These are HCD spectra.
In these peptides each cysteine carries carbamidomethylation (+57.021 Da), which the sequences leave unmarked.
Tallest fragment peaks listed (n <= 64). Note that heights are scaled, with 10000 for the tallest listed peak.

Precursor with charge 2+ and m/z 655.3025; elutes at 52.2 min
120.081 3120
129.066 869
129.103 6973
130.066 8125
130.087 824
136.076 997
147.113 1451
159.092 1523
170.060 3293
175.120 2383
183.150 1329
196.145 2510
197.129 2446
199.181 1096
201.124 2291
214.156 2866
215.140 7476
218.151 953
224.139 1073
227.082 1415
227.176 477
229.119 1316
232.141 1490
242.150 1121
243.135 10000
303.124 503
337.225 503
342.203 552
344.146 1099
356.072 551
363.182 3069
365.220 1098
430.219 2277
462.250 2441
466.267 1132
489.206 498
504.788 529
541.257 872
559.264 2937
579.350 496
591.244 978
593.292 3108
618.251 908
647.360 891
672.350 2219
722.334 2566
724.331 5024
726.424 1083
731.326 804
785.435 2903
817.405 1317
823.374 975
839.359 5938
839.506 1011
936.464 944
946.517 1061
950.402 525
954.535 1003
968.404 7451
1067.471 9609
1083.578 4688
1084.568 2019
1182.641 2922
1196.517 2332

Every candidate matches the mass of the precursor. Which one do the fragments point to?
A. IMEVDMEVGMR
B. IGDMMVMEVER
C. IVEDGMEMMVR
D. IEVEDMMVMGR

D - IEVEDMMVMGR. Matched ions (b and y): 5 for A, 2 for B, 4 for C and 12 for D.

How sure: near certain
Peak assignments:
| m/z | ion |
|---|---|
| 175.120 | y1+ |
| 201.124 | internal EV-CO |
| 215.140 | a2+ |
| 229.119 | internal EV |
| 232.141 | y2+ |
| 243.135 | b2+ |
| 342.203 | b3+ |
| 344.146 | internal VED |
| 363.182 | y3+ |
| 462.250 | y4+ |
| 593.292 | y5+ |
| 724.331 | y6+ |
| 839.359 | y7+ |
| 968.404 | y8+ |
| 1067.471 | y9+ |
| 1196.517 | y10+ |